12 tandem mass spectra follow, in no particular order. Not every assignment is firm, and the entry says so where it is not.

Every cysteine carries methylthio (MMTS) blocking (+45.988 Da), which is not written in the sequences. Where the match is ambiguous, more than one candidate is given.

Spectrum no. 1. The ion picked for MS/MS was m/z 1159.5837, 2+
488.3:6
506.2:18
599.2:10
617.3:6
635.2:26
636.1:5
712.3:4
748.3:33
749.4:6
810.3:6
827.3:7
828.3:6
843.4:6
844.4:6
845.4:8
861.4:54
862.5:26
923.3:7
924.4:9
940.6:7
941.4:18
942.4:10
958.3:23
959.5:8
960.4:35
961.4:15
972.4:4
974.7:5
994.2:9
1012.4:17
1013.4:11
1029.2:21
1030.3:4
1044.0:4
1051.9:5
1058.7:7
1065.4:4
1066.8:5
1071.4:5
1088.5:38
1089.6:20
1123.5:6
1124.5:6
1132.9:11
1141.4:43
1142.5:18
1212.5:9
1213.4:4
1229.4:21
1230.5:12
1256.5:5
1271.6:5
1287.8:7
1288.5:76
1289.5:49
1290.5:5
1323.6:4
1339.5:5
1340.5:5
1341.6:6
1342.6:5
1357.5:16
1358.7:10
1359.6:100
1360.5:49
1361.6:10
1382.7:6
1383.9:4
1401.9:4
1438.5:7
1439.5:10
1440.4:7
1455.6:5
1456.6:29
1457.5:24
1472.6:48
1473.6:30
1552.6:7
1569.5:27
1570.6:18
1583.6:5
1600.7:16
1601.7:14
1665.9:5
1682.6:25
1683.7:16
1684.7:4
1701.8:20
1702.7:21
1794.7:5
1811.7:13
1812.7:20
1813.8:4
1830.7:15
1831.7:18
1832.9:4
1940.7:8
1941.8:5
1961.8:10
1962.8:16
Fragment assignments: 506.2 = y4+; 635.2 = y5+ +E; 748.3 = y6+ +L; 861.4 = y7+ +L; 960.4 = y8+ +V; 1088.5 = y9+ +Q; 1288.5 = y11+ +EA; 1359.6 = y12+ +A; 1472.6 = y13+ +L; 1600.7 = y14+ +Q; 1701.8 = y15+ +T; 1830.7 = y16+ +E; 1961.8 = y17+ +M; 845.4 = b8+; 958.3 = b9+ +L; 1229.4 = b12+ +AEA; 1357.5 = b13+ +Q; 1456.6 = b14+ +V; 1569.5 = b15+ +L; 1682.6 = b16+ +L; 1811.7 = b17+ +E; 1940.7 = b18+ +E; 843.4 = y7-H2O+; 1071.4 = y9-NH3+; 1341.6 = y12-H2O+; 1455.6 = y13-NH3+; 1583.6 = y14-NH3+; 1812.7 = y16-H2O+; 599.2 = b6-NH3+; 827.3 = b8-H2O+; 941.4 = b9-NH3+; 1012.4 = b10-NH3+; 1141.4 = b11-NH3+; 1339.5 = b13-H2O+; 1340.5 = b13-NH3+; 1438.5 = b14-H2O+; 1439.5 = b14-NH3+; 1552.6 = b15-NH3+; 1794.7 = b17-NH3+; 1029.2 = b10+ or y18-H2O++; 636.1 = y5+ 13C; 749.4 = y6+ 13C; 862.5 = y7+ 13C; 959.5 = b9+ 13C; 961.4 = y8+ 13C; 1013.4 = b10-NH3+ 13C; 1089.6 = y9+ 13C; 1230.5 = b12+ 13C; 1289.5 = y11+ 13C; 1358.7 = b13+ 13C; 1360.5 = y12+ 13C; 1440.4 = b14-NH3+ 13C; 1457.5 = b14+ 13C; 1473.6 = y13+ 13C; 1570.6 = b15+ 13C; 1601.7 = y14+ 13C; 1683.7 = b16+ 13C; 1702.7 = y15+ 13C; 1831.7 = y16+ 13C; 1941.8 = b18+ 13C
Match: NAGLMETQLAEAQVLLEEETK picked at isotope +1, very high, 98%
PTMs: none | Bonds covered: 14 of 20 | Organism: Bemisia tabaci

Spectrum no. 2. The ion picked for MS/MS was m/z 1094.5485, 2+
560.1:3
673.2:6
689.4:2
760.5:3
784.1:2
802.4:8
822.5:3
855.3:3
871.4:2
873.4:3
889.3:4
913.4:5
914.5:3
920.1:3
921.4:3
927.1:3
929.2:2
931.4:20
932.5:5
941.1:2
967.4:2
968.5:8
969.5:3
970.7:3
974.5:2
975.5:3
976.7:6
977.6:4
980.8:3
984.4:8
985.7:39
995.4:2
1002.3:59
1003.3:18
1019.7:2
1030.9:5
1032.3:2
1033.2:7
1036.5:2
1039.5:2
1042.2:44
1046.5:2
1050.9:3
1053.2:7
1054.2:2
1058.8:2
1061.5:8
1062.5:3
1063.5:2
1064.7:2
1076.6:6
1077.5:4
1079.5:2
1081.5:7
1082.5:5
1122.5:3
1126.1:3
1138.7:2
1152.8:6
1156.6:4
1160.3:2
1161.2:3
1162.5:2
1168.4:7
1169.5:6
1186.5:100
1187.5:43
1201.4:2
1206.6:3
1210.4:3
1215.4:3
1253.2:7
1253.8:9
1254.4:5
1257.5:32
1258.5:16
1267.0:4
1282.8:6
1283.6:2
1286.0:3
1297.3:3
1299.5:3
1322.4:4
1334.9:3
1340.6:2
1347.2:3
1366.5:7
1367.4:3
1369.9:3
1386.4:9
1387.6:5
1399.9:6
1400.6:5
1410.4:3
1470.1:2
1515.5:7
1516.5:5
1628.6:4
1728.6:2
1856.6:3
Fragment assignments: 822.5 = y7+; 1032.3 = y9+ +PI; 1186.5 = y11+ +PG; 1257.5 = y12+ +A; 1386.4 = y13+ +E; 1628.6 = y15+ +LE; 560.1 = b5+; 673.2 = b6+ +L; 931.4 = b8+ +EE; 1002.3 = b9+ +A; 1366.5 = b13+; 1728.6 = b16+ +NFT; 1856.6 = b17+ +Q; 1168.4 = y11-H2O+; 984.4 = b9-H2O+; 1081.5 = b10-H2O+; 932.5 = b8+ 13C; 1003.3 = b9+ 13C; 1082.5 = b10-H2O+ 13C; 1187.5 = y11+ 13C; 1258.5 = y12+ 13C; 1367.4 = b13+ 13C; 1387.6 = y13+ 13C
Match: ELDAMLEEAPGPINFTQLLS, very high, 99%
PTMs: none | Bonds covered: 9 of 19 | Organism: Bemisia tabaci

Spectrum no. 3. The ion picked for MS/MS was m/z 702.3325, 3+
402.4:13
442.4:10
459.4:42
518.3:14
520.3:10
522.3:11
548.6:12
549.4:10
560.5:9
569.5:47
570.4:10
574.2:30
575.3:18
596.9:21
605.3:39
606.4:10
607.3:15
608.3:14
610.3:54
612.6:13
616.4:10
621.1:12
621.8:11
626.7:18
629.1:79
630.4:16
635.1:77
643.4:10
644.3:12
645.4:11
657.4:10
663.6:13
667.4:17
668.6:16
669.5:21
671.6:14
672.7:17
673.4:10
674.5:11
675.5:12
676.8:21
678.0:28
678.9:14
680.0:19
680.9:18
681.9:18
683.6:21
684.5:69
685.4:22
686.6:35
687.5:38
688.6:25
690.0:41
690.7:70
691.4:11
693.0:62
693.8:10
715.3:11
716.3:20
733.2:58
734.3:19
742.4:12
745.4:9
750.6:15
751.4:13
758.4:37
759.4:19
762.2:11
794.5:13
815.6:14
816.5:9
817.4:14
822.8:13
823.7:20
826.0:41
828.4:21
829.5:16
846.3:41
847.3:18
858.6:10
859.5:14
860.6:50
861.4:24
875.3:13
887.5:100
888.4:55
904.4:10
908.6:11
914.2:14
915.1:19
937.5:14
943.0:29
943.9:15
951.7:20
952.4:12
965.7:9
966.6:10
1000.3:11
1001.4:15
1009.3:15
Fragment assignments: 518.3 = y4+; 605.3 = y5+ +S; 733.2 = y6+ +Q; 846.3 = y7+ +L; 569.5 = y9++ +QY; 826.0 = y14++; 635.1 = y16+++ +N(+0.98)H; 630.4 = b11++; 686.6 = b12++ +L; 794.5 = b14++ +QS; 908.6 = b16++ +VE; 1009.3 = y8+ or y17++; 606.4 = y5+ 13C; 734.3 = y6+ 13C; 847.3 = y7+ 13C
Match: SDN(+0.98)HKVGTQQYLQSVEDR, low, 60%; SDNHKVGTQ(+0.98)QYLQSVEDR, very low, 20%; SDNHKVGTQQ(+0.98)YLQSVEDR, very low, 15%
Organism: Bemisia tabaci

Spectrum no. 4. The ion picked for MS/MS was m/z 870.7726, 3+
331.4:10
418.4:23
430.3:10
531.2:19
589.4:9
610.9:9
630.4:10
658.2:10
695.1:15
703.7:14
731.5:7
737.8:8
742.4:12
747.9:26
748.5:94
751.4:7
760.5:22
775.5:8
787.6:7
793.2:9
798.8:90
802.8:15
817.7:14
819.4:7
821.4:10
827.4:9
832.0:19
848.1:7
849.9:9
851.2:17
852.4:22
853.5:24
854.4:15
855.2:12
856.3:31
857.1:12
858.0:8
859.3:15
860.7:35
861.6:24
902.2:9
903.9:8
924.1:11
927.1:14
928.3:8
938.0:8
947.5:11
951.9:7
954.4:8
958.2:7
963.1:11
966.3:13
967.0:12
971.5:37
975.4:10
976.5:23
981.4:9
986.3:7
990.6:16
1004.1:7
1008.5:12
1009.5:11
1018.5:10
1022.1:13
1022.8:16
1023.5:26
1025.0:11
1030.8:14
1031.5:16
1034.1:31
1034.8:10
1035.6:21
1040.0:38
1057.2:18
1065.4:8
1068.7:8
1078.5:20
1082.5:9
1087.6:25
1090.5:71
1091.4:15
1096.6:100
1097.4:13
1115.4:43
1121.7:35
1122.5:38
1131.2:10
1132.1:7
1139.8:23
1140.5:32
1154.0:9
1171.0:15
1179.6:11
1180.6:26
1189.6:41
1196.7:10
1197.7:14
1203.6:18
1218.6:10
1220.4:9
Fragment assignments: 331.4 = y3+ +VGR; 418.4 = y4+ +S; 630.4 = y6+ +VI; 860.7 = y8+ +ET; 1090.5 = y10+ +DD; 610.9 = b12++; 760.5 = b14++ +WL; 990.6 = b18++; 1040.0 = b19++ +V; 1096.6 = b20++ +I; 1140.5 = b21++ +S; 1189.6 = b22++ +V; 1218.6 = b23++ +G; 861.6 = y8+ 13C; 1091.4 = y10+ 13C
Match: NAHPQSNITSVAWLDDETVISVGR picked at isotope +1, very high, 99%
PTMs: none | Bonds covered: 9 of 23 | Organism: Bemisia tabaci

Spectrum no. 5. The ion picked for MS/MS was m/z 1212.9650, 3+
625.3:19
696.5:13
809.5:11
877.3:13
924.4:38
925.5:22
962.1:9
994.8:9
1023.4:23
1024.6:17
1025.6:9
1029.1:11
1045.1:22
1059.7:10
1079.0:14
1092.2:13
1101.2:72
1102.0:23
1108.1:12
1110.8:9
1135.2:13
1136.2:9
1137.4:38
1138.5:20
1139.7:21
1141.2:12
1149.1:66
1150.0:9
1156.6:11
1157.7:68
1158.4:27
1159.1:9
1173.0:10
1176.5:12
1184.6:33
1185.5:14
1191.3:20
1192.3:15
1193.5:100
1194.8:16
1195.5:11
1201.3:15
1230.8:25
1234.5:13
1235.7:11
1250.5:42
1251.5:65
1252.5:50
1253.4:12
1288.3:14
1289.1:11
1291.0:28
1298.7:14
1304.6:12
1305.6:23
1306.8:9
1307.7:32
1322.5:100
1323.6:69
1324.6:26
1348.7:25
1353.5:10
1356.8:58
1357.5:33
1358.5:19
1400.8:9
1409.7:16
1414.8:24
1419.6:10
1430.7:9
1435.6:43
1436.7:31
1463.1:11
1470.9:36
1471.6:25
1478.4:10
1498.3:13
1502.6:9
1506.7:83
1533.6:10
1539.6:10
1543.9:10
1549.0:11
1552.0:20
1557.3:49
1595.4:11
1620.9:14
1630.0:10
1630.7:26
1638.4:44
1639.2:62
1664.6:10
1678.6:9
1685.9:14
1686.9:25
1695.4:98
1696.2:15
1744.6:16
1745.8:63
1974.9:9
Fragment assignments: 625.3 = y5+; 809.5 = y7+ +LA; 924.4 = y8+ +D; 1023.4 = y9+ +V; 1137.4 = y10+ +N; 1252.5 = y11+ +N(+0.98); 1323.6 = y12+ +A; 1436.7 = y13+ +L; 1409.7 = y25++; 1176.5 = b11+; 1502.6 = b14+ +NPD; 1630.7 = b15+ +K; 1101.2 = b20++; 1157.7 = b21++ +L; 1193.5 = b22++ +A; 1250.5 = b23++ +N(+0.98); 1307.7 = b24++ +N; 1357.5 = b25++ +V; 1414.8 = b26++ +D; 1470.9 = b27++ +L; 1506.7 = b28++ +A; 1557.3 = b29++ +T; 1639.2 = b30++ +Y; 1695.4 = b31++ +I; 1745.8 = b32++ +T; 1234.5 = y11-H2O+; 1305.6 = y12-H2O+; 1419.6 = y13-NH3+; 1298.7 = b24-H2O++; 925.5 = y8+ 13C; 1024.6 = y9+ 13C; 1138.5 = y10+ 13C; 1235.7 = y11-H2O+ 13C; 1253.4 = y11+ 13C; 1306.8 = y12-H2O+ 13C; 1324.6 = y12+ 13C
Match: VASYLGEVLEDNPDKLTENLLAN(+0.98)NVDLATYITK, very low, 35%; VASYLGEVLEDNPDKLTENLLANN(+0.98)VDLATYITK, very low, 30%; VASYLGEVLEDNPDKLTEN(+0.98)LLANNVDLATYITK, very low, 20%
Organism: Bemisia tabaci

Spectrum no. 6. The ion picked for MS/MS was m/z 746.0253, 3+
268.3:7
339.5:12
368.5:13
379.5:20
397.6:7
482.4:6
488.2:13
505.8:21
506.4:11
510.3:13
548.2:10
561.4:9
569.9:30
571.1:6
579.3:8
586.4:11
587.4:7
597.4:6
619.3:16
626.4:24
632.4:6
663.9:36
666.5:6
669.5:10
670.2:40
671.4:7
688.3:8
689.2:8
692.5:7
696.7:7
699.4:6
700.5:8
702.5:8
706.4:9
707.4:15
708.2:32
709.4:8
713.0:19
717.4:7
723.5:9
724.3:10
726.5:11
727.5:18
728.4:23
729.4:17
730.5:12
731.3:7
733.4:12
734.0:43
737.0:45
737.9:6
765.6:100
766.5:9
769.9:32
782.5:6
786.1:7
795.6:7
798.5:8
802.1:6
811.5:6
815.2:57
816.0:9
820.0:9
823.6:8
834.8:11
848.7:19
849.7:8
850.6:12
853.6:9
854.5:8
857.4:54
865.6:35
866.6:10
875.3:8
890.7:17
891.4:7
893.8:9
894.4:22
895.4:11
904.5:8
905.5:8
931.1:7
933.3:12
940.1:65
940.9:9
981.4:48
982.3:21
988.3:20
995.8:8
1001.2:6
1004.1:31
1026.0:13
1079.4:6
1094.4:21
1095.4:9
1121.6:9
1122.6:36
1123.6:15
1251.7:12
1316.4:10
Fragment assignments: 505.8 = y9++; 569.9 = y10++ +Q; 1251.7 = y11+ +I; 626.4 = y11++; 708.2 = y12++ +Y; 765.6 = y13++ +D; 815.2 = y14++ +V; 865.6 = y15++ +T; 940.1 = y16++ +C; 1004.1 = y17++ +Q; 706.4 = b6+; 811.5 = b14++; 597.4 = y5-NH3+; 931.1 = y16-H2O++; 488.2 = b4-H2O+; 688.3 = b6-H2O+; 689.2 = b6-NH3+; 1079.4 = b9-H2O+
Match: EVQCTVDYIQPGLEGRPER picked at isotope +1, very high, 99%
PTMs: only the fixed ones | Bonds covered: 10 of 18 | Organism: Bemisia tabaci

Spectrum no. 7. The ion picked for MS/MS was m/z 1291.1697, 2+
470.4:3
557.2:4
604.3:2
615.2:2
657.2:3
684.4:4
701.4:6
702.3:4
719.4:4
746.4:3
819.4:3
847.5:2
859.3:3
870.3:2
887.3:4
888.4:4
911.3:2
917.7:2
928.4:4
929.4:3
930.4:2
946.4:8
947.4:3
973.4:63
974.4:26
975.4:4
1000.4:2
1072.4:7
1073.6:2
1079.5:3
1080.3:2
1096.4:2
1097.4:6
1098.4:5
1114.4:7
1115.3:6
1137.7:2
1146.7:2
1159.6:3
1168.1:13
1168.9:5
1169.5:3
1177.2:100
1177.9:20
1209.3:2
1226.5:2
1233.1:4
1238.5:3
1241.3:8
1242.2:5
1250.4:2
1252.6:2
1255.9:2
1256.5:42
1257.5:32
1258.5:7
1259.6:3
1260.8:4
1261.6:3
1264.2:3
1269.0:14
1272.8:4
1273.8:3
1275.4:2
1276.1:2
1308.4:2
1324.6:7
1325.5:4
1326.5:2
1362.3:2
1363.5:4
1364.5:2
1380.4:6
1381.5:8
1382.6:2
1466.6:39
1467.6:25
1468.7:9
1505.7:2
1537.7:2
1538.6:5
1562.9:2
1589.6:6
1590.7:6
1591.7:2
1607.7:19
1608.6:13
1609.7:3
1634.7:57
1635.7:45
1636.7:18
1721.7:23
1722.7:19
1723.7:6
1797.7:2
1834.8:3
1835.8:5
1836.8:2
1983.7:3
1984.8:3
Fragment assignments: 557.2 = y5+; 819.4 = y7+ +YV; 973.4 = y9+ +PG; 1072.4 = y10+ +V; 1159.6 = y11+ +S; 1256.5 = y12+ +P; 1466.6 = y14+ +PL; 1537.7 = y15+ +A; 1634.7 = y16+ +P; 1721.7 = y17+ +S; 1834.8 = y18+ +L; 1177.2 = y23++; 946.4 = b9+; 1114.4 = b11+ +PA; 1324.6 = b13+ +PL; 1607.7 = b16+ +PSV; 1238.5 = y12-H2O+; 1168.1 = y23-H2O++; 928.4 = b9-H2O+; 1096.4 = b11-H2O+; 1097.4 = b11-NH3+; 1589.6 = b16-H2O+; 947.4 = b9+ 13C; 974.4 = y9+ 13C; 1073.6 = y10+ 13C; 1115.3 = b11+ 13C; 1257.5 = y12+ 13C; 1325.5 = b13+ 13C; 1467.6 = y14+ 13C; 1608.6 = b16+ 13C; 1635.7 = y16+ 13C; 1722.7 = y17+ 13C
Match: VKPGTNCLSPAPLPSVPGYVSPTPR picked at isotope +1, very high, 99%
PTMs: only the fixed ones | Bonds covered: 12 of 24 | Organism: Bemisia tabaci

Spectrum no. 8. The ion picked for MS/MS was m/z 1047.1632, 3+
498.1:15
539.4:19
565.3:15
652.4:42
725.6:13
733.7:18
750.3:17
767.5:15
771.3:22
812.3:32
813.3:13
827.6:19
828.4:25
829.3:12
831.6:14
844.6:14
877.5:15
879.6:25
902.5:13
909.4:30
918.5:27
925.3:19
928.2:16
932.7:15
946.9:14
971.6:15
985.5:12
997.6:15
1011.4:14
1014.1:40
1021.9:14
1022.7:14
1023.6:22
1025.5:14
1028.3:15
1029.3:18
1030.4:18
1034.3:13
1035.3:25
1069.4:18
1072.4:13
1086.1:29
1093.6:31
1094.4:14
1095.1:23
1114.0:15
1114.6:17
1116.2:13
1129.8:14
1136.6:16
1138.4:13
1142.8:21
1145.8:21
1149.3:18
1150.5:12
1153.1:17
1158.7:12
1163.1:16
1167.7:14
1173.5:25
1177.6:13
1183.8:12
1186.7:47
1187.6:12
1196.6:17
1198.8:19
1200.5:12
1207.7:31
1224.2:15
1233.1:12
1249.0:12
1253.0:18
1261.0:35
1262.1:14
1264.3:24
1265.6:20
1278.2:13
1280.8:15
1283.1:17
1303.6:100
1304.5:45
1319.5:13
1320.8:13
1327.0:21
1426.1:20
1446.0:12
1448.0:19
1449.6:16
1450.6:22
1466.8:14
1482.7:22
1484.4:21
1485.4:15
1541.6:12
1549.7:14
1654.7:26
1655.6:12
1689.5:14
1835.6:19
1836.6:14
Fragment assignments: 565.3 = y4+; 1093.6 = y9+; 1303.6 = y11+ +PI; 652.4 = y11++; 1450.6 = y12+ +F; 1654.7 = y14+ +GF; 877.5 = y15++ +V; 928.2 = y16++ +T; 1186.7 = y21++; 1261.0 = y22++ +C; 1484.4 = b14+; 1541.6 = b15+ +G; 771.3 = b15++; 1835.6 = b17+ +FF; 918.5 = b17++; 1023.6 = b19++ +PI; 1426.1 = b26++; 1482.7 = b27++ +L; 1138.4 = b10-H2O+ or y20++; 1304.5 = y11+ 13C; 1485.4 = b14+ 13C; 1655.6 = y14+ 13C; 1836.6 = b17+ 13C
Match: ATISNMCPEYGATVGFFPIDVNSLNYLR picked at isotope +1, high, 90%
PTMs: only the fixed ones | Bonds covered: 12 of 27

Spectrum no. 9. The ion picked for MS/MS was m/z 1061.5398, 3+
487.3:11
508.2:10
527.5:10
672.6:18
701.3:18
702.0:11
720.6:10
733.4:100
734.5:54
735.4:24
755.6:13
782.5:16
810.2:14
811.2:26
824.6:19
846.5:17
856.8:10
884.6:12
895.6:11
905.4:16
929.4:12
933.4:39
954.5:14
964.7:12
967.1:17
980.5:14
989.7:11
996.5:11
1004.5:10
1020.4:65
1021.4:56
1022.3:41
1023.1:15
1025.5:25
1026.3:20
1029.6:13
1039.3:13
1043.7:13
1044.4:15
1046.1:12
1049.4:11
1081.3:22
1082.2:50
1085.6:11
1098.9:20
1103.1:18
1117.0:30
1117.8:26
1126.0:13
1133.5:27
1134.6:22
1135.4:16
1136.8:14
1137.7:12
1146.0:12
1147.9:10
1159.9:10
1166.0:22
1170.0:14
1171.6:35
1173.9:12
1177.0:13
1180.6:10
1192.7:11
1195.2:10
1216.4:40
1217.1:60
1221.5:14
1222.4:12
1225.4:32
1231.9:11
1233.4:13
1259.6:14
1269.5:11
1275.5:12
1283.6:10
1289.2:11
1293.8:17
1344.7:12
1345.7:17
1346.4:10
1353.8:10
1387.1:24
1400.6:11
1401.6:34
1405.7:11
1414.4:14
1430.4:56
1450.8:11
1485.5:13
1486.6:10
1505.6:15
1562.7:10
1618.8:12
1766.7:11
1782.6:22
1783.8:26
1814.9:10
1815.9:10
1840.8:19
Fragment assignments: 508.2 = y4+; 733.4 = y6+ +PQ; 846.5 = y7+ +L; 933.4 = y8+ +S; 1020.4 = y9+ +S; 1133.5 = y10+ +I; 1400.6 = y13+ +GPI; 782.5 = y14++ +Y; 811.2 = y15++ +G; 1171.6 = y21++; 1485.5 = y27++; 954.5 = b9+; 1562.7 = b14+; 1025.5 = b19++; 1082.2 = b20++ +I; 1225.4 = b23++ +SSL; 1430.4 = b27++; 734.5 = y6+ 13C; 1134.6 = y10+ 13C
Match: LVAAPLFELYDN(+0.98)SQGYGPIISSLPQALCR, low, 55%; LVAAPLFELYDNSQ(+0.98)GYGPIISSLPQALCR, very low, 30%
Organism: Bemisia tabaci

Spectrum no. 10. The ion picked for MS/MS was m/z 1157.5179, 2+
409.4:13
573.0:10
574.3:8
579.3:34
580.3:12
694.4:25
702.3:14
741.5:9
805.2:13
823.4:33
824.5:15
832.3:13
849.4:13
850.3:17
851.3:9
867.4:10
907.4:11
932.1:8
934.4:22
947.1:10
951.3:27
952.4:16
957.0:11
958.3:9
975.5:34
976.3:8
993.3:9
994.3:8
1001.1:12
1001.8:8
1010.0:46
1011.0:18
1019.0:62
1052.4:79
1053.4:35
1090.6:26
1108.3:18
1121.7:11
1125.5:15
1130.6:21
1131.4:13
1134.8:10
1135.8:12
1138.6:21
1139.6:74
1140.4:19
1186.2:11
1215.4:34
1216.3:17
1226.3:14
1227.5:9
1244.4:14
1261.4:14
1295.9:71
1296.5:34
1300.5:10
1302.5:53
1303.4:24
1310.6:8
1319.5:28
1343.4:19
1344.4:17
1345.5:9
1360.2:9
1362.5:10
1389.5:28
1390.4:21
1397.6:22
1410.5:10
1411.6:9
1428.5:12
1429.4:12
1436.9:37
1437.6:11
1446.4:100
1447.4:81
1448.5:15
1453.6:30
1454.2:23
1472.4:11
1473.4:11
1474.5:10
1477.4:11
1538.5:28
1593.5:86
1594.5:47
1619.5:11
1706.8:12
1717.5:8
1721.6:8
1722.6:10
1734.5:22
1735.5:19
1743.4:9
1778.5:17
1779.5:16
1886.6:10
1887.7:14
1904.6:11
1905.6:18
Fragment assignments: 579.3 = y5+; 694.4 = y6+ +D; 823.4 = y7+ +E; 951.3 = y8+ +Q; 1052.4 = y9+ +T; 1215.4 = y10+ +Y; 1302.5 = y11+ +S; 1389.5 = y12+ +S; 1446.4 = y13+ +G; 1593.5 = y14+ +F; 1721.6 = y15+ +Q; 1778.5 = y16+ +G; 975.5 = y18++ +GN; 1019.0 = y19++ +S; 867.4 = b8+; 1261.4 = b12+; 1362.5 = b13+ +T; 1619.5 = b15+ +QE; 1734.5 = b16+ +D; 1904.6 = b18+ +GI; 805.2 = y7-H2O+; 934.4 = y8-NH3+; 1428.5 = y13-H2O+; 574.3 = b6-H2O+; 702.3 = b7-H2O+; 849.4 = b8-H2O+; 850.3 = b8-NH3+; 907.4 = b9-NH3+; 993.3 = b10-H2O+; 1244.4 = b12-NH3+; 1473.4 = b14-NH3+; 1887.7 = b18-NH3+; 580.3 = y5+ 13C; 824.5 = y7+ 13C; 851.3 = b8-NH3+ 13C; 952.4 = y8+ 13C; 1053.4 = y9+ 13C; 1216.3 = y10+ 13C; 1303.4 = y11+ 13C; 1390.4 = y12+ 13C; 1429.4 = y13-H2O+ 13C; 1447.4 = y13+ 13C; 1474.5 = b14-NH3+ 13C; 1594.5 = y14+ 13C; 1722.6 = y15+ 13C; 1735.5 = b16+ 13C; 1779.5 = y16+ 13C
Match: YLSGNGQFGSSYTQEDGIDFK picked at isotope +1, very high, 99%
PTMs: none | Bonds covered: 15 of 20 | Organism: Bemisia tabaci

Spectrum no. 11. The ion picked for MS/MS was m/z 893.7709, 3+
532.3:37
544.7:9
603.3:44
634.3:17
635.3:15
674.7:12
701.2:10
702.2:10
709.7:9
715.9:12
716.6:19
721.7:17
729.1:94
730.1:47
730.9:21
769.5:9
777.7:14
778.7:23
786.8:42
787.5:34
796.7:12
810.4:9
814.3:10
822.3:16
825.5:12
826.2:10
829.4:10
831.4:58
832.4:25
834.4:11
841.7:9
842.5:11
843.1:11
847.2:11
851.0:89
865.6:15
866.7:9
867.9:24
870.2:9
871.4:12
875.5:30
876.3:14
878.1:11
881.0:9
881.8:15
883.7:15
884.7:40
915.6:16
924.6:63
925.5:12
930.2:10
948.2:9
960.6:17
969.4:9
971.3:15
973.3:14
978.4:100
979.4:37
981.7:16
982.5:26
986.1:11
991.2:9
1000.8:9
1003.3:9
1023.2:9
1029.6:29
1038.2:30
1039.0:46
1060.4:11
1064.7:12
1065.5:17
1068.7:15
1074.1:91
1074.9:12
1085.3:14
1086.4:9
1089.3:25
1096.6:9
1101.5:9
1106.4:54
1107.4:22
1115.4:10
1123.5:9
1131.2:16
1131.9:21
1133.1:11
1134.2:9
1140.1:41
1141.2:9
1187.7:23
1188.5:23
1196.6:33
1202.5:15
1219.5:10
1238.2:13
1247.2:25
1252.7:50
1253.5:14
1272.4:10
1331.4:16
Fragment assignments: 532.3 = y4+; 603.3 = y5+ +A; 831.4 = y7+ +DI; 978.4 = y8+ +F; 1106.4 = y9+ +Q; 1096.6 = y18++; 1140.1 = y19++ +S; 1196.6 = y20++ +L; 1247.2 = y21++ +T; 1115.4 = b10+; 786.8 = b14++; 851.0 = b15++ +Q; 924.6 = b16++ +F; 1074.1 = b19++ +DIA; 1252.7 = b22++ +DLE; 982.5 = y16++ or b17++; 1039.0 = y17++ or b18++; 832.4 = y7+ 13C; 979.4 = y8+ 13C; 1107.4 = y9+ 13C
Match: NATLSDIDRESEQLQFDIADLER picked at isotope +1, very high, 99%
PTMs: none | Bonds covered: 11 of 22 | Organism: Bemisia tabaci

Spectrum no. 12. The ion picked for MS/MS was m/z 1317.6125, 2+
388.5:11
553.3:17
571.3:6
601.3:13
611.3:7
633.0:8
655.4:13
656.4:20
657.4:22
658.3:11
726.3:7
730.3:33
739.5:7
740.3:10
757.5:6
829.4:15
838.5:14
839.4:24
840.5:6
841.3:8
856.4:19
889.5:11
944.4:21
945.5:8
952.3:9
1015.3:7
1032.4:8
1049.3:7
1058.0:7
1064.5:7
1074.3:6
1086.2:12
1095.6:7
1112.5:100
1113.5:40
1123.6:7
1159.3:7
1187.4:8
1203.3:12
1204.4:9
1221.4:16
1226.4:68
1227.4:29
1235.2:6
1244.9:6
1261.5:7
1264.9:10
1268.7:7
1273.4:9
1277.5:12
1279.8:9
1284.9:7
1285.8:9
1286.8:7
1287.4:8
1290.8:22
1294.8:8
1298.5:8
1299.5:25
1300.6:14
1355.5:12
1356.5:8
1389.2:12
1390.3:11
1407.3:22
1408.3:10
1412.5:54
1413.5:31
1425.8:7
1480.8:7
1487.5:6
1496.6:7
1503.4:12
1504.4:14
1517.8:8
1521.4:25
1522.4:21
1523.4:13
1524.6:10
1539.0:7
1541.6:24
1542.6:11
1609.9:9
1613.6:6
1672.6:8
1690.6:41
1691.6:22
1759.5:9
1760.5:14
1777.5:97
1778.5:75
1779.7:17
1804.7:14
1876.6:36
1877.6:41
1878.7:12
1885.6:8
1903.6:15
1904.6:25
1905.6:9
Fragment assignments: 601.3 = y6+; 730.3 = y7+ +E; 829.4 = y8+ +V; 944.4 = y9+ +D; 1015.3 = y10+ +A; 1112.5 = y11+ +P; 1226.4 = y12+ +N; 1355.5 = y13+ +E; 1412.5 = y14+ +G; 1541.6 = y15+ +E; 1690.6 = y16+ +C; 1777.5 = y17+ +S; 889.5 = y17++; 1876.6 = y18+ +V; 856.4 = b7+; 1221.4 = b10+ +SCE; 1407.3 = b12+ +GE; 1521.4 = b13+ +N; 1804.7 = b16+ +PAD; 1903.6 = b17+ +V; 740.3 = b6-NH3+; 1074.3 = b9-H2O+; 1203.3 = b10-H2O+; 1261.5 = b11-NH3+; 1503.4 = b13-H2O+; 1504.4 = b13-NH3+; 1885.6 = b17-H2O+; 945.5 = y9+ 13C; 1113.5 = y11+ 13C; 1227.4 = y12+ 13C; 1356.5 = y13+ 13C; 1408.3 = b12+ 13C; 1413.5 = y14+ 13C; 1522.4 = b13+ 13C; 1542.6 = y15+ 13C; 1691.6 = y16+ 13C; 1778.5 = y17+ 13C; 1877.6 = y18+ 13C
Match: ELNTIWVSCEGENPADVENVGAIK picked at isotope +1, very high, 99%
PTMs: only the fixed ones | Bonds covered: 13 of 23 | Organism: Bemisia tabaci

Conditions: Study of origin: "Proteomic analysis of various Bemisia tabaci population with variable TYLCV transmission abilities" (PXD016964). Species: Bemisia tabaci. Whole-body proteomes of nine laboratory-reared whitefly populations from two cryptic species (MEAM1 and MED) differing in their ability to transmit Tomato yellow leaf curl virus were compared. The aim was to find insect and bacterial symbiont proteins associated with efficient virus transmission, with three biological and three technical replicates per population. Sample details: material: whole adult insects; medium: cotton seedlings. Cleavage enzyme: trypsin. Data were collected on LTQ Orbitrap Velos. MS2 resolution: low (0.5 m/z tolerance).